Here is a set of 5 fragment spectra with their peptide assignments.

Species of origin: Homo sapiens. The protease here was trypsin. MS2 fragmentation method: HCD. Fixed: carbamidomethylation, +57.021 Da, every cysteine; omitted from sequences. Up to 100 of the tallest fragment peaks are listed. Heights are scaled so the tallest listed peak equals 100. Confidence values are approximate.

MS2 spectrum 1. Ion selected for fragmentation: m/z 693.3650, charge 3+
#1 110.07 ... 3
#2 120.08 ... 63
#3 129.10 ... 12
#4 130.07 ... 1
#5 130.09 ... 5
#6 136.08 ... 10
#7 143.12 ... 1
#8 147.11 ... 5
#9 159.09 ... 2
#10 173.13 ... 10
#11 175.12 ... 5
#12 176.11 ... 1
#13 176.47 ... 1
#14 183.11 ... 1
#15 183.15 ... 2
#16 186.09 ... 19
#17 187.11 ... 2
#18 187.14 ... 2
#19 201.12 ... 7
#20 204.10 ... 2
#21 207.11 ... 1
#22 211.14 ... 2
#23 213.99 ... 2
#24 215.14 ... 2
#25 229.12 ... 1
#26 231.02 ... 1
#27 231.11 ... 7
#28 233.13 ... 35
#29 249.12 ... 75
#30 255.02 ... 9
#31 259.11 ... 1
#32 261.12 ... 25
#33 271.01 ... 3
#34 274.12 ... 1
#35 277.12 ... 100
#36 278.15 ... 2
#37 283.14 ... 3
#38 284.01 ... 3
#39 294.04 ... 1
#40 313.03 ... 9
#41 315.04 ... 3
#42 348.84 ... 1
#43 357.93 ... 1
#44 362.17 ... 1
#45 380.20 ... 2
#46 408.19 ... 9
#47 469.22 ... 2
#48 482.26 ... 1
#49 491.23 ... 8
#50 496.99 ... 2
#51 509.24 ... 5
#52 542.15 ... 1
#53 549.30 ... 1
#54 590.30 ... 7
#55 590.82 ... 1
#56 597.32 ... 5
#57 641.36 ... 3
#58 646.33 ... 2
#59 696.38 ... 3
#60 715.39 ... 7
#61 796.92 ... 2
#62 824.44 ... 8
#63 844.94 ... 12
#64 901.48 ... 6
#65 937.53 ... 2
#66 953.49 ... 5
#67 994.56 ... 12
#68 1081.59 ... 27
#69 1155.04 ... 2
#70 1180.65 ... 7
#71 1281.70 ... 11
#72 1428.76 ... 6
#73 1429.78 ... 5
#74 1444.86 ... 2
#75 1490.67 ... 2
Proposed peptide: FEIPYFTVSGIQVRYMK [99%]
Peak labels: {"147.11": "y1+", "278.15": "y2+", "597.32": "y4+", "696.38": "y5+", "824.44": "y6+", "937.53": "y7+", "994.56": "y8+", "1081.59": "y9+", "1180.65": "y10+", "590.82": "y10++", "1281.70": "y11+", "641.36": "y11++", "1428.76": "y12+", "844.94": "y14++", "901.48": "y15++", "277.12": "b2+", "129.10": "y1-H2O+", "130.09": "y1-NH3+", "261.12": "y2-NH3+", "259.11": "b2-H2O+", "249.12": "a2+", "173.13": "internal TV-CO", "183.11": "internal TV-H2O", "183.15": "internal IP-CO", "187.11": "internal VS", "201.12": "internal TV", "211.14": "internal IP", "408.19": "internal PYF", "509.24": "internal PYFT", "120.08": "immonium F", "136.08": "immonium Y"}

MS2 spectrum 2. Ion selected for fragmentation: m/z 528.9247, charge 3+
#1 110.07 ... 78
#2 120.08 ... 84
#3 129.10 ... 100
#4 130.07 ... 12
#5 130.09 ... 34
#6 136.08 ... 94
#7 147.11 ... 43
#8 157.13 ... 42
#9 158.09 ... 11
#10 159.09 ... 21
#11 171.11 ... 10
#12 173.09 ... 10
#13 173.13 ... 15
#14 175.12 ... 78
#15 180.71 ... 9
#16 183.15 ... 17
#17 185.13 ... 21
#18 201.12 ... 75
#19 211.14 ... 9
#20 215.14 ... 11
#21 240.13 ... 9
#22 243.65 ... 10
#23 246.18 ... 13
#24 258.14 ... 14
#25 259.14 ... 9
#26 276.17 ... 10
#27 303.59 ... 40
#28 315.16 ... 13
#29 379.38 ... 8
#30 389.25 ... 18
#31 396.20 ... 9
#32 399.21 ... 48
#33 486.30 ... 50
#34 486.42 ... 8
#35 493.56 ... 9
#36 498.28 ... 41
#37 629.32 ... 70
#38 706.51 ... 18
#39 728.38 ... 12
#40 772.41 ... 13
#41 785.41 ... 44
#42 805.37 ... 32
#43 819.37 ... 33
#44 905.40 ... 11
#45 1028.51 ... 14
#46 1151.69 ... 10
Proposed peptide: (carb)-LAQSNGWGVMVSHR [90%]
Peak labels: {"175.12": "y1+", "399.21": "y3+", "498.28": "y4+", "629.32": "y5+", "315.16": "y5++", "728.38": "y6+", "785.41": "y7+", "1028.51": "y9+", "158.09": "y1-NH3+", "129.10": "a1+", "110.07": "immonium H", "159.09": "immonium W"}

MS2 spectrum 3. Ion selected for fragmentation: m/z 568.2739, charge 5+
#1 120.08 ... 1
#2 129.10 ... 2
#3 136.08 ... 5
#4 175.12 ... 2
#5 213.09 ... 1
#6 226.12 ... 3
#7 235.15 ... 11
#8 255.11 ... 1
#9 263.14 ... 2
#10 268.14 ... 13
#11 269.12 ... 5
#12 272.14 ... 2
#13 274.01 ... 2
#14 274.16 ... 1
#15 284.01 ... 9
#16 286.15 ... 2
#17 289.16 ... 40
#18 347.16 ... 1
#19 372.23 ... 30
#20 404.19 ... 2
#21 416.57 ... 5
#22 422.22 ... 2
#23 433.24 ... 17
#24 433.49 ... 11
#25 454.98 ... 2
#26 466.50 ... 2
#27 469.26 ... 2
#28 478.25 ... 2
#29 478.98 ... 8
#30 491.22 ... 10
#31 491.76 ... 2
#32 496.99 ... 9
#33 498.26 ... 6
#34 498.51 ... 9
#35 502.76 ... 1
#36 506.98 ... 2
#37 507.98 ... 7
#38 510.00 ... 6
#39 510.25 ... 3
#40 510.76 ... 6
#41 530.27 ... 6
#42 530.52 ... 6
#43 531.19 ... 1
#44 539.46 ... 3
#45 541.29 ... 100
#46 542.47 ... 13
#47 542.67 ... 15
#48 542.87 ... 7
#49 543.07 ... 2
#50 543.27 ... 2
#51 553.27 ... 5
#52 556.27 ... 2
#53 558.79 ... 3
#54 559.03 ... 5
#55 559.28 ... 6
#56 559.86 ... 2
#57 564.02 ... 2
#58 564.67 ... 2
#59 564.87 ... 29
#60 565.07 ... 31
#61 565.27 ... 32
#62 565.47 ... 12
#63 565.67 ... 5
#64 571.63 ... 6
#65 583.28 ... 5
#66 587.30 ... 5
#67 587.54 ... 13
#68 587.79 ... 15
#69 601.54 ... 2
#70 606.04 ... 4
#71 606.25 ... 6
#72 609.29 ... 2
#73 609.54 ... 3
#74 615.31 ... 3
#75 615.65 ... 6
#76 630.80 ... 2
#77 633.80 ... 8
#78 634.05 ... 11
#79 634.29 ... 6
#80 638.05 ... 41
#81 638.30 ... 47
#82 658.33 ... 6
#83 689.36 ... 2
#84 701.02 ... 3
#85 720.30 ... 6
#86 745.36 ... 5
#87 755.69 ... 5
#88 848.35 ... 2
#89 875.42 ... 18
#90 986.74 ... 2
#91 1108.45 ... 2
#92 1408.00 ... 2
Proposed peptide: ERPGFPPRGPRPGRGDMEQNDSDNR [99%]
Peak labels: {"175.12": "y1+", "289.16": "y2+", "404.19": "y3+", "491.22": "y4+", "606.25": "y5+", "720.30": "y6+", "848.35": "y7+", "1108.45": "y9+", "634.29": "y17+++", "542.47": "y24^5", "286.15": "b2+", "587.30": "b5+", "469.26": "b8++", "416.57": "b11+++", "272.14": "y2-NH3+", "268.14": "b2-H2O+", "269.12": "b2-NH3+", "422.22": "b4-H2O+", "564.67": "parent-H2O^5", "564.87": "parent-NH3^5", "120.08": "immonium F", "542.67": "y24^5 iso1", "542.87": "y24^5 iso2", "543.07": "y24^5 iso3", "565.07": "parent-NH3^5 iso1", "565.27": "parent-NH3^5 iso2", "565.47": "parent-NH3^5 iso3"}

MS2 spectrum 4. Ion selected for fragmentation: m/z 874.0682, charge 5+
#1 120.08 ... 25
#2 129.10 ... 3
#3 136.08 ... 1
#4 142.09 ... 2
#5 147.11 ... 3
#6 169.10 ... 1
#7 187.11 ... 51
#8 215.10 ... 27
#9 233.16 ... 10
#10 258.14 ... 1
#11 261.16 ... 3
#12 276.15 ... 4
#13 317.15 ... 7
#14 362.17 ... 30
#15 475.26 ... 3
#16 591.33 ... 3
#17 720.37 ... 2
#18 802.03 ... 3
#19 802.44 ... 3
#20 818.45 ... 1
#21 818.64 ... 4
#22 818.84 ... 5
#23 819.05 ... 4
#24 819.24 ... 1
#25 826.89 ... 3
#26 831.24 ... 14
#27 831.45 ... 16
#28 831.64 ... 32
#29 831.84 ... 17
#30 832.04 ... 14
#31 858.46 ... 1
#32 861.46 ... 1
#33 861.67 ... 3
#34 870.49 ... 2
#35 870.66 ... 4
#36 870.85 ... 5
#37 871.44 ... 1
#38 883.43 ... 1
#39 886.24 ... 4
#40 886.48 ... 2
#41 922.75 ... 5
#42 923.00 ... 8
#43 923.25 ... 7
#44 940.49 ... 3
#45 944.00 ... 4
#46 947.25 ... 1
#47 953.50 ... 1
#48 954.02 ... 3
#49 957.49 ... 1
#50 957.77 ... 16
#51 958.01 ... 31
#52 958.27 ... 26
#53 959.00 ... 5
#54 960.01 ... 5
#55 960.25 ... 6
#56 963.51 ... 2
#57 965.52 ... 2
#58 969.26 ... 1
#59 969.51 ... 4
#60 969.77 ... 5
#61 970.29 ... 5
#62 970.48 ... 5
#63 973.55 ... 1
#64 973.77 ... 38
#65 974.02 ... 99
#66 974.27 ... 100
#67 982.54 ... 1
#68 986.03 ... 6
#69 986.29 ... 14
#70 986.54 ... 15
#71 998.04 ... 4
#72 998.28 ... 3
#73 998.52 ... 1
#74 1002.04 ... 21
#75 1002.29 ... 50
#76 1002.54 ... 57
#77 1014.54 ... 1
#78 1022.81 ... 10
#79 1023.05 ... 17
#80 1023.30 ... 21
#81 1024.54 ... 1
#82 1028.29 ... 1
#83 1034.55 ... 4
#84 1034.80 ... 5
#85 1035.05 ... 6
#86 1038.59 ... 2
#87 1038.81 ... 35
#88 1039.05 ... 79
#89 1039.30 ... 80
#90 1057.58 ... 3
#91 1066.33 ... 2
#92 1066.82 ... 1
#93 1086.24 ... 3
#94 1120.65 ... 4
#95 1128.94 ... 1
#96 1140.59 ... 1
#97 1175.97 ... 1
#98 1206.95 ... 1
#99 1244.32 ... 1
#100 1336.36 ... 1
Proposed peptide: DVFLGM(ox)FLYEYARRHPDYSVVLLLRLAKTYETTLEK [90%]
Peak labels: {"147.11": "y1+", "276.15": "y2+", "591.33": "y5+", "720.37": "y6+", "1120.65": "y19++", "831.24": "y34^5", "215.10": "b2+", "362.17": "b3+", "475.26": "b4+", "129.10": "y1-H2O+", "258.14": "y2-H2O+", "187.11": "a2+", "870.66": "parent-NH3^5", "120.08": "immonium F", "136.08": "immonium Y", "831.45": "y34^5 iso1", "831.64": "y34^5 iso2", "831.84": "y34^5 iso3"}

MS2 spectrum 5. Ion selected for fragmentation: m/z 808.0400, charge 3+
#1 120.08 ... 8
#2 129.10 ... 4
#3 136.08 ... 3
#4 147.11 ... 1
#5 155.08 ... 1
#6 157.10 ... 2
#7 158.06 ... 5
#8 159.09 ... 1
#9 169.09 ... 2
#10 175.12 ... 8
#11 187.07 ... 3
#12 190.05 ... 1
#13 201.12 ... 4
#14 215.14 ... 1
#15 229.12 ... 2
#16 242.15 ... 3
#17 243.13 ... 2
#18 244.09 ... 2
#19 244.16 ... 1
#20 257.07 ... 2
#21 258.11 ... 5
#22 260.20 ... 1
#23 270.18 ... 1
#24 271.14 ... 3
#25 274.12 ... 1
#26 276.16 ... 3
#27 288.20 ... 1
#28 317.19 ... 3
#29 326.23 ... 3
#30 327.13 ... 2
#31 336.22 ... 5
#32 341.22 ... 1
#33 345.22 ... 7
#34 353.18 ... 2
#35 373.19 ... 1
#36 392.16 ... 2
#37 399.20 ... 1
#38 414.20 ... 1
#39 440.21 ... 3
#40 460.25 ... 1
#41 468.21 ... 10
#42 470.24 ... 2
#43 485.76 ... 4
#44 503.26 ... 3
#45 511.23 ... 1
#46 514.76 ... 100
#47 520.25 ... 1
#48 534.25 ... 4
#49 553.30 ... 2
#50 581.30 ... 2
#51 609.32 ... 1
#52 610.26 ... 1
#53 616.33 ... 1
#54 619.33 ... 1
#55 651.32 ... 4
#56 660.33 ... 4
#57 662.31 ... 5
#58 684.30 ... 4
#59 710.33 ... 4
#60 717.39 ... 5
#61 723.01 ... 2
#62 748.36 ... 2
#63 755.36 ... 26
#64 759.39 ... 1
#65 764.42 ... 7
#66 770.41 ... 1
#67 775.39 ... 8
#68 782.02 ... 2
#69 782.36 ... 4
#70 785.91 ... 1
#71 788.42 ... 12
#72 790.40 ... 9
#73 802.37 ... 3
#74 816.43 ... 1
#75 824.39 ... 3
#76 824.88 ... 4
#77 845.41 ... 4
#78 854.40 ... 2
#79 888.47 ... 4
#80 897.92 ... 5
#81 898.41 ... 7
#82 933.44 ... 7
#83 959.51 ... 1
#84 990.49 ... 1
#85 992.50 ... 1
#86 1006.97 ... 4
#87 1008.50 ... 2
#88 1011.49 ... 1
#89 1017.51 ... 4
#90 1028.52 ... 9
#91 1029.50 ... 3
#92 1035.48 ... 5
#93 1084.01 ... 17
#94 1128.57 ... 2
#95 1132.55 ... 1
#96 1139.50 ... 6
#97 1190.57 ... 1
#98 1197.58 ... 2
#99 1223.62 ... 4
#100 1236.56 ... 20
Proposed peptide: (carb)-NPPGFAFVEFEDPRDAEDAVR selected as M+1 [85%]
Peak labels: {"175.12": "y1+", "345.22": "y3+", "460.25": "y4+", "660.33": "y6+", "1028.52": "y9+", "514.76": "y9++", "710.33": "y12++", "824.39": "y14++", "897.92": "y15++", "933.44": "y16++", "1006.97": "y17++", "1035.48": "y18++", "1084.01": "y19++", "723.01": "y19+++", "1132.55": "y20++", "755.36": "y20+++", "158.06": "b1+", "1011.49": "y9-NH3+", "392.16": "b4-NH3+", "610.26": "b6-NH3+", "155.08": "internal PG", "187.07": "internal DA", "201.12": "internal VE-CO", "229.12": "internal VE", "373.19": "internal PGFA", "470.24": "internal PPGFA", "520.25": "internal PGFAF", "619.33": "internal PGFAFV", "684.30": "internal PRDAED", "120.08": "immonium F", "824.88": "y14++ iso1"}